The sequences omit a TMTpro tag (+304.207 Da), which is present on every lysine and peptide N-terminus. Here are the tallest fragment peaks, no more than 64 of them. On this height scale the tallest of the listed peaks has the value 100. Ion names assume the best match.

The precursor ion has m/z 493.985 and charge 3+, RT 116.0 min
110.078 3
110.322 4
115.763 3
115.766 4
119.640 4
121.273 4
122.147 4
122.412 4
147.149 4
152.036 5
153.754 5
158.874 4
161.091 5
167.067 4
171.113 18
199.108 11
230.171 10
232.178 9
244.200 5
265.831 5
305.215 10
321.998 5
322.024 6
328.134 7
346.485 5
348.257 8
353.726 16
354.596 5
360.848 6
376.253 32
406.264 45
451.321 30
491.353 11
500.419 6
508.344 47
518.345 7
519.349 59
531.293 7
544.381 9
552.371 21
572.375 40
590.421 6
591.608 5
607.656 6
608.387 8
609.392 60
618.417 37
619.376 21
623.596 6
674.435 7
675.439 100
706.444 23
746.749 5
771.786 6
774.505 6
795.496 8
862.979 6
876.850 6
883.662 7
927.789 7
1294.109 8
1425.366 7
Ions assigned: [(171.113, "int PT-CO"), (199.108, "int PT"), (305.215, "intact tag"), (353.726, "y4(2+)"), (406.264, "b1"), (451.321, "y1"), (491.353, "a2"), (508.344, "y2"), (519.349, "b2"), (590.421, "a3"), (609.392, "y3"), (618.417, "b3"), (675.439, "b4"), (706.444, "y4"), (774.505, "b5")]
Peptide call: TIVGVPTGK (prob. 0.99)
PTMs: only the fixed ones | Chemical formula: C55[13C]14H120N12[15N]4O18 | Theoretical neutral mass: 1478.9318 Da | Intensity explained: 57% | Order not shown by the fragments: none

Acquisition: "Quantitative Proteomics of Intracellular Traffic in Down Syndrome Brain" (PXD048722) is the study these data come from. The sample was prepared from Mus musculus. The sample: strain: Ts65Dn x B6C3F1 offspring; material: cerebral cortex synaptic fraction; extract: Triton-insoluble synaptic fraction. Proteins were digested with trypsin. Data acquired on Orbitrap Fusion.